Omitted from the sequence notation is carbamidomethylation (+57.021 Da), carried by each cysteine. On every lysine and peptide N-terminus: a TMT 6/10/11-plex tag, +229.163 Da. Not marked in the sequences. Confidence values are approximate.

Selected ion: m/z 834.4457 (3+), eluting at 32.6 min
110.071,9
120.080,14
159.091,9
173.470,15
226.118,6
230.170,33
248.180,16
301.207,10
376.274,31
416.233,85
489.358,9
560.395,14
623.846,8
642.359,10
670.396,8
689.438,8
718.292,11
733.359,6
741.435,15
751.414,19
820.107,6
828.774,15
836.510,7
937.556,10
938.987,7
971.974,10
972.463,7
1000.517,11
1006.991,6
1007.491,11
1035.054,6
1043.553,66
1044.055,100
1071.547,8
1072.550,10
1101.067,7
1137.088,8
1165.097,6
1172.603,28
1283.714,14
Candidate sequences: no peptide assigned

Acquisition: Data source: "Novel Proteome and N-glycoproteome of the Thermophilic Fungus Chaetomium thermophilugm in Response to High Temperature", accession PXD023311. Sample species: Thermochaetoides thermophila. Recorded for this sample: strain: CGMCC 3.17990; material: mycelium; medium: CCM medium; time: 3 days growth; temperature: 30, 50 and 55 °C mixed in one TMT set; fraction: 3. Proteolysis: trypsin. Fragmentation was carried out by HCD, with Q Exactive Plus as the instrument.